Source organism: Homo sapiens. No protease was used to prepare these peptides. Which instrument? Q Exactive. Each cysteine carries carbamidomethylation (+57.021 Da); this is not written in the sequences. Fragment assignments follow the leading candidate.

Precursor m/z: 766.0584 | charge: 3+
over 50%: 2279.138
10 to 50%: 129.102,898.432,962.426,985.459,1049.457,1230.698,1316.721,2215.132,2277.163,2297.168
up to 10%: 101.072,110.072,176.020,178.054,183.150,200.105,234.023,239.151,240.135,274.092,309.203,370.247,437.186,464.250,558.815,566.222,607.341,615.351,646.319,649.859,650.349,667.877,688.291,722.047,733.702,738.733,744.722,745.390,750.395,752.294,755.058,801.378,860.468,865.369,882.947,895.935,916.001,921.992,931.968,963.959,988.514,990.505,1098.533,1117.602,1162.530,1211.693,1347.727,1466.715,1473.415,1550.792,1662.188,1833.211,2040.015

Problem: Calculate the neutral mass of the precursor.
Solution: A neutral mass of 2295.153 Da follows from (m/z − 1.00728) × 3.

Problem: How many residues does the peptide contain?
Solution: It contains 19 residues.

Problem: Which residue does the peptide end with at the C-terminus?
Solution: D, that is, aspartate.

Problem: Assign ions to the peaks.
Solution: 101.07 (a1), 110.07 (Imm-H), 239.15 (b2-H2O), 240.14 (b2-NH3), 370.25 (b3), 437.19 (y3), 558.82 (b9-H2O^2), 566.22 (y4), 615.35 (b10-H2O^2), 667.88 (b11^2), 688.29 (y6-CH4SO), 744.72 (parent-CH4SO^3), 752.29 (y6), 801.38 (y7-CH4SO), 860.47 (b7-NH3), 865.37 (y7), 898.43 (y8-CH4SO), 921.99 (b16-NH3^2), 931.97 (y16-CH4SO^2), 962.43 (y8), 963.96 (y16^2), 985.46 (y9-CH4SO), 988.51 (b8-H2O), 1049.46 (y9), 1117.60 (b9-NH3), 1162.53 (y10), 1230.70 (b10-NH3), 1316.72 (b11-H2O), 2040.02 (y17)

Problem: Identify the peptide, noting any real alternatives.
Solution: QKLHELQEKLSPLGEEM[+15.9949]RD - secure, 99%